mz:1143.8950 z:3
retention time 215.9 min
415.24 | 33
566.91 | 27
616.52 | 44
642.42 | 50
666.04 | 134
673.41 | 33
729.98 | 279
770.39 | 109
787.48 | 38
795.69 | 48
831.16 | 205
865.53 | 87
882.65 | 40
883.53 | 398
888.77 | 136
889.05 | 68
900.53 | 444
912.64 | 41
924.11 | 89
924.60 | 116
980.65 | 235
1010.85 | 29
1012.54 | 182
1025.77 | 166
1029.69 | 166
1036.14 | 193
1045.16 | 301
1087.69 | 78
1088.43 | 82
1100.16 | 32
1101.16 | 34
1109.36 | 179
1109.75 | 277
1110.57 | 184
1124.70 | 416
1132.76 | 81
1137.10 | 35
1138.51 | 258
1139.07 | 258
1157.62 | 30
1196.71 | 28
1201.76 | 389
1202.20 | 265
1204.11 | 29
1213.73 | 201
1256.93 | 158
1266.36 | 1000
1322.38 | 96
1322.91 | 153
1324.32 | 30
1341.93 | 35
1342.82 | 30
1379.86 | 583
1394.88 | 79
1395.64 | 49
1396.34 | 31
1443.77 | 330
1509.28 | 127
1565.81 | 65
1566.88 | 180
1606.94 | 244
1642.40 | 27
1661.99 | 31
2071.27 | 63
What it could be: {"GIEDEENIEIAQELADAMGAVVSC[Carbamidomethyl]SRPIVDAK": "near certain"}
PTMs: carbamidomethylation on C24 | Elemental formula: C143H237N39O54S2 | Monoisotopic mass: 3428.6440 Da | Share of listed intensity explained: 50% | Bonds covered: 17 of 31 | Neutral mass: 3428.663 Da
Annotated peaks:
415.24 | 33 = b4
566.91 | 27 = y10(2+)
616.52 | 44 = n/a
642.42 | 50 = y6
666.04 | 134 = y12(2+)
673.41 | 33 = b6
729.98 | 279 = y14(2+)
770.39 | 109 = b7-NH3
787.48 | 38 = b7
795.69 | 48 = n/a
831.16 | 205 = y16(2+)
865.53 | 87 = n/a
882.65 | 40 = b8-H2O
883.53 | 398 = b8-NH3
888.77 | 136 = y17(2+)
889.05 | 68 = n/a
900.53 | 444 = b8
912.64 | 41 = n/a
924.11 | 89 = y18(2+)
924.60 | 116 = n/a
980.65 | 235 = y19(2+)
1010.85 | 29 = n/a
1012.54 | 182 = b9-NH3
1025.77 | 166 = n/a
1029.69 | 166 = b9
1036.14 | 193 = y20-H2O(2+)
1045.16 | 301 = y20(2+)
1087.69 | 78 = n/a
1088.43 | 82 = n/a
1100.16 | 32 = n/a
1101.16 | 34 = n/a
1109.36 | 179 = y21(2+)
1109.75 | 277 = n/a
1110.57 | 184 = n/a
1124.70 | 416 = b10-H2O
1132.76 | 81 = y10
1137.10 | 35 = n/a
1138.51 | 258 = n/a
1139.07 | 258 = n/a
1157.62 | 30 = n/a
1196.71 | 28 = b11-NH3
1201.76 | 389 = n/a
1202.20 | 265 = n/a
1204.11 | 29 = n/a
1213.73 | 201 = b11
1256.93 | 158 = y24-H2O(2+)
1266.36 | 1000 = n/a
1322.38 | 96 = y25(2+)
1322.91 | 153 = n/a
1324.32 | 30 = n/a
1341.93 | 35 = b12
1342.82 | 30 = b12 13C
1379.86 | 583 = n/a
1394.88 | 79 = b26(2+)
1395.64 | 49 = n/a
1396.34 | 31 = n/a
1443.77 | 330 = n/a
1509.28 | 127 = n/a
1565.81 | 65 = n/a
1566.88 | 180 = b14-NH3
1606.94 | 244 = b30(2+)
1642.40 | 27 = b31(2+)
1661.99 | 31 = n/a
2071.27 | 63 = y20-H2O

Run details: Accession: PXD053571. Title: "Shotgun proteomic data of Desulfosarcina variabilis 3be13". The sample originates from Desulfosarcina variabilis str. Montpellier. Desulfosarcina variabilis 3be13, a sulfate-reducing bacterium, was grown on different organic substrates and analysed by shotgun proteomics. The design compares protein abundance across substrate adaptation conditions with biological replicates. Cell pellets lysed in urea/thiourea, reduced, alkylated, trypsin digested in solution; nanoLC 240-min gradient, captive spray, amaZon speed ETD ion trap, positive mode, top 20 MS/MS. Experimental condition: strain: 3be13; material: cell pellet. Enzyme: trypsin. Mass spectrometer: Bruker Daltonics amaZon series. MS2 resolution: low (0.5 m/z tolerance).